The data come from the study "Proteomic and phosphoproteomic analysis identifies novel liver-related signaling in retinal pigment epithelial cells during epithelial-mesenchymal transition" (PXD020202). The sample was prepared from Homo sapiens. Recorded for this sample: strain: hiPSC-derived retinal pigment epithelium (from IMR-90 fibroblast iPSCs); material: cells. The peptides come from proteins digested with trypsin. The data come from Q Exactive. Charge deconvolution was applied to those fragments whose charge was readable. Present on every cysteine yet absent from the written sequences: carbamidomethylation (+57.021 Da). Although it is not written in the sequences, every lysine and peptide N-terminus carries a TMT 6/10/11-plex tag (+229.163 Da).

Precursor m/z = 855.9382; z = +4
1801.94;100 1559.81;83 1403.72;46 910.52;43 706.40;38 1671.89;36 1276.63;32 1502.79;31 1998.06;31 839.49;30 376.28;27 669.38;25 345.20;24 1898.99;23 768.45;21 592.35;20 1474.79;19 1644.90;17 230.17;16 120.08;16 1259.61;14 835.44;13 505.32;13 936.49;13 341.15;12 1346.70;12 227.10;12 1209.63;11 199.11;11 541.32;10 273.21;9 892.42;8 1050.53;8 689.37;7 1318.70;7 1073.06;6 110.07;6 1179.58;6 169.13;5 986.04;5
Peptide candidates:
#1 DPVQVAAPSDHGVGIEPVFPENTENSEK 99%
PTMs: only the fixed ones; Chemical formula: C144[13C]8H236N36[15N]2O51; Matched intensity: 91%; Bonds covered: 23 of 27; Protein: Tripeptidyl-peptidase 2 (TPP2, P29144); Position in protein: 537-564; Organism: Homo sapiens; Observed mass: 3419.724 Da; Residues whose order the peaks leave open: P2-V3, P8-D10, I15-E16
Assigned peaks: b16 at 1801.94 | b14 at 1559.81 | b12 at 1403.72 | b7 at 910.52 | y4 at 706.40 | y9 at 1276.63 | b13 at 1502.79 | b18 at 1998.06 | b6 at 839.49 | y1 at 376.28 | b4 at 669.38 | b1 at 345.20 | b17 at 1898.99 | b5 at 768.45 | y3 at 592.35 | a13 at 1474.79 | tag ion at 230.17 | imm. F at 120.08 | y9-NH3 at 1259.61 | y5 at 835.44 | y2 at 505.32 | y6 at 936.49 | int PEN at 341.15 | b11 at 1346.70 | int EP at 227.10 | b10 at 1209.63 | int EP-CO at 199.11 | b3 at 541.32 | y7 at 1050.53 | y4-NH3 at 689.37 | a11 at 1318.70 | b19²⁺ at 1073.06 | imm. H at 110.07 | y8 at 1179.58